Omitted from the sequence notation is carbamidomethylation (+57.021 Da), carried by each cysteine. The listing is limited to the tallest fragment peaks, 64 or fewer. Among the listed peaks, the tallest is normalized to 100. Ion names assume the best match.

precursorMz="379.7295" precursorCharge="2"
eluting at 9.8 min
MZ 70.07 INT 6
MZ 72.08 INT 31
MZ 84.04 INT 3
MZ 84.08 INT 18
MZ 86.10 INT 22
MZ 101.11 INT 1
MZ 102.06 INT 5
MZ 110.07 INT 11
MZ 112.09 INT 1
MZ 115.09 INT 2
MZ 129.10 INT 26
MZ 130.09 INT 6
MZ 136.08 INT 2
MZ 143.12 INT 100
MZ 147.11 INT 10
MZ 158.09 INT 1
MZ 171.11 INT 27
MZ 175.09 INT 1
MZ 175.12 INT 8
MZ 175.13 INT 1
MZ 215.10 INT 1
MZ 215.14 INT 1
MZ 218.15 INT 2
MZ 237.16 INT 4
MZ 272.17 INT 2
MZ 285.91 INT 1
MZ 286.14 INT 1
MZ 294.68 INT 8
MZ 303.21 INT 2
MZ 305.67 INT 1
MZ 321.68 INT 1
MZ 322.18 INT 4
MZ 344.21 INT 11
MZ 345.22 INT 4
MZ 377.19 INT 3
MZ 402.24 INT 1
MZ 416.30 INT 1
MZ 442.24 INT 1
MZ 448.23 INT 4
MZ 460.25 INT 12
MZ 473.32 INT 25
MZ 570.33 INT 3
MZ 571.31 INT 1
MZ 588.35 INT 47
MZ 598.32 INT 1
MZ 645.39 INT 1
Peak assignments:
147.11	y1 +K
303.21	y2 +R
416.30	y3 +L
473.32	y4 +G
237.16	y4++
588.35	y5 +D
294.68	y5++
344.21	y6++ +V
171.11	b2 +AV
286.14	b3 +D
129.10	y1-H2O
130.09	y1-NH3
570.33	y5-H2O
571.31	y5-NH3
143.12	a2
215.10	internal VD
442.24	internal DGLR
72.08	immonium V
84.08	immonium K-NH3
86.10	immonium L/I
101.11	immonium K
112.09	immonium R-NH3
Likeliest peptide: AVDGLRK (99%)
Chemical formula: C32H59N11O10
Mass error: -0.3 ppm
Explained intensity: 81%
Protein: Trifunctional purine biosynthetic protein adenosine-3 (A0A7M7G3M4)
Protein positions: 260-266
Organism: Nasonia vitripennis
Precursor neutral mass: 757.444 Da

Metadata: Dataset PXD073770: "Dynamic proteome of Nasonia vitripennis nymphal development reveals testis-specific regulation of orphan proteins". The biological source of the sample is Nasonia vitripennis. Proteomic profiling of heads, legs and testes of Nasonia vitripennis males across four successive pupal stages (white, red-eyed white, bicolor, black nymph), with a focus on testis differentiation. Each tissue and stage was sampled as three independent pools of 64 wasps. Proteolysis was carried out with trypsin. The mass spectrometer used for acquisition was Q Exactive HF.